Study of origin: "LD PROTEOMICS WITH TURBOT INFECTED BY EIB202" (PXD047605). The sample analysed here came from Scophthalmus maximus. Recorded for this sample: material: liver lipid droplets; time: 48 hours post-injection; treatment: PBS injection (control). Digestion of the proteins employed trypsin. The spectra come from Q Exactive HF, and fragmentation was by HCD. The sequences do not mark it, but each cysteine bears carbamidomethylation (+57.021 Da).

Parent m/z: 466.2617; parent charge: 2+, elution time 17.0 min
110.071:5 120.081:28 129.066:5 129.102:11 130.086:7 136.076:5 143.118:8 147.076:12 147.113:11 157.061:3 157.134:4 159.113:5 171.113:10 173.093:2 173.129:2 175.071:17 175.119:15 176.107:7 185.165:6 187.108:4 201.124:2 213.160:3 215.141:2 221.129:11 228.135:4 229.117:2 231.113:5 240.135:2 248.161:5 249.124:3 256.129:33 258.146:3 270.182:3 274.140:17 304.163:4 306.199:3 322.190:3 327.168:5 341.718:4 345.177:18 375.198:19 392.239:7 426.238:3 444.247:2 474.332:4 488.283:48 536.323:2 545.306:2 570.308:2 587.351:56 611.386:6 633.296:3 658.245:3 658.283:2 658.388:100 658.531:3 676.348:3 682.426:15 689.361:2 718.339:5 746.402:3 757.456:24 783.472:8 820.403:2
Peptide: SSVAVLAER
Posterior probability: 90%
Chemical formula: C39H70N12O14 | Monoisotopic mass: 930.5134 Da | Share of listed intensity explained: 68% | Cleavages seen: 7 of 8 | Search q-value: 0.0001 | Residues whose order the peaks leave open: none
Identified fragments: 175.119 y1 | 304.163 y2 | 375.198 y3 | 488.283 y4 | 587.351 y5 | 658.388 y6 | 757.456 y7 | 175.071 b2 | 274.140 b3 | 345.177 b4 | 444.247 b5 | 157.061 b2-H2O | 256.129 b3-H2O | 327.168 b4-H2O | 426.238 b5-H2O | 147.076 a2 | 143.118 internal VA-CO | 159.113 internal SV-CO | 171.113 internal VA | 185.165 internal VL-CO | 187.108 internal SV | 213.160 internal VL | 240.135 internal SVA-H2O | 258.146 internal SVA | 270.182 internal VAV
Further peaks fit a co-eluting peptide: FTAHLLTK, 2+, precursor 465.77. Ions: 147.113 y1 | 248.161 y2 | 249.124 b2 | 474.332 y4 | 570.308 b5 | 611.386 y5 | 682.426 y6 | 783.472 y7